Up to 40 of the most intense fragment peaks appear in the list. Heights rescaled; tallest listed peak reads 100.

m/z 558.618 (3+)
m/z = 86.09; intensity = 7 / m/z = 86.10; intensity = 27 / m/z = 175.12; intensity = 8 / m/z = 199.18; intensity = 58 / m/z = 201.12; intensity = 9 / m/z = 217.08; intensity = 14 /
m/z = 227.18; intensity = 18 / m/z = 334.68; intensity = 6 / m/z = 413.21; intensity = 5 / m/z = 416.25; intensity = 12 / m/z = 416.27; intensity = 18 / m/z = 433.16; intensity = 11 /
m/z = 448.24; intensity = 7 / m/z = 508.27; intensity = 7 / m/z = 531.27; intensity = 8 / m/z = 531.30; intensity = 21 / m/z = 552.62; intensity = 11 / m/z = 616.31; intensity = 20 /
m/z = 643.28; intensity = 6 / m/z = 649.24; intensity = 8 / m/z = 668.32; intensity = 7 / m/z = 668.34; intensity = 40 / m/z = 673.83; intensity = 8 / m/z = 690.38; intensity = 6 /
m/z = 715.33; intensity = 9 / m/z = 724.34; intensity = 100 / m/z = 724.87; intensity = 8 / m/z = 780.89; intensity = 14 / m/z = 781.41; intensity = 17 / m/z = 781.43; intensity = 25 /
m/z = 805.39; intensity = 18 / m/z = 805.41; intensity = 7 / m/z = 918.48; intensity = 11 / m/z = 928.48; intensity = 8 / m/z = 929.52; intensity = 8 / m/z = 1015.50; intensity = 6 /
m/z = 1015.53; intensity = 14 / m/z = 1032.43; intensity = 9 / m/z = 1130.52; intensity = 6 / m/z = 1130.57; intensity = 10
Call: LITDTDSFLHDAGLR
Certainty: 99%
Elemental formula: C73H116N20O25
Intensity explained: 66%
Bond coverage: 11 of 14
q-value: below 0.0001
Protein match: Microtubule cross-linking factor 1 (MTCL1, Q9Y4B5)
Protein positions: 831-845
Observed mass: 1672.832 Da
Order not fixed by the main ion series: S7-F8, A12-L14
Peak assignments:
m/z = 86.09; intensity = 7; label = immonium L/I / m/z = 86.10; intensity = 27; label = ? / m/z = 175.12; intensity = 8; label = y1 / m/z = 199.18; intensity = 58; label = a2 / m/z = 201.12; intensity = 9; label = ? / m/z = 217.08; intensity = 14; label = ? /
m/z = 227.18; intensity = 18; label = b2 / m/z = 334.68; intensity = 6; label = y6++ / m/z = 413.21; intensity = 5; label = ? / m/z = 416.25; intensity = 12; label = ? / m/z = 416.27; intensity = 18; label = y4 / m/z = 433.16; intensity = 11; label = internal TDTD /
m/z = 448.24; intensity = 7; label = ? / m/z = 508.27; intensity = 7; label = y9++ / m/z = 531.27; intensity = 8; label = ? / m/z = 531.30; intensity = 21; label = y5 / m/z = 552.62; intensity = 11; label = precursor-H2O+++ / m/z = 616.31; intensity = 20; label = y11++ /
m/z = 643.28; intensity = 6; label = ? / m/z = 649.24; intensity = 8; label = ? / m/z = 668.32; intensity = 7; label = ? / m/z = 668.34; intensity = 40; label = y6 / m/z = 673.83; intensity = 8; label = y12++ / m/z = 690.38; intensity = 6; label = ? /
m/z = 715.33; intensity = 9; label = y13-H2O++ / m/z = 724.34; intensity = 100; label = y13++ / m/z = 724.87; intensity = 8; label = ? / m/z = 780.89; intensity = 14; label = y14++ / m/z = 781.41; intensity = 17; label = ? / m/z = 781.43; intensity = 25; label = y7 /
m/z = 805.39; intensity = 18; label = ? / m/z = 805.41; intensity = 7; label = ? / m/z = 918.48; intensity = 11; label = ? / m/z = 928.48; intensity = 8; label = ? / m/z = 929.52; intensity = 8; label = ? / m/z = 1015.50; intensity = 6; label = ? /
m/z = 1015.53; intensity = 14; label = y9 / m/z = 1032.43; intensity = 9; label = ? / m/z = 1130.52; intensity = 6; label = ? / m/z = 1130.57; intensity = 10; label = y10

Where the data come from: Species of origin: Homo sapiens. Deep one-shot shotgun proteome profiling of an adult human dermal fibroblast cell line using a two-meter monolithic silica C18 capillary column without prefractionation. Triplicate measurements were merged to build a customised protein database for a project on iPS cells. Peptides were generated by digestion with trypsin. The mass spectrometer used for acquisition was TripleTOF 5600.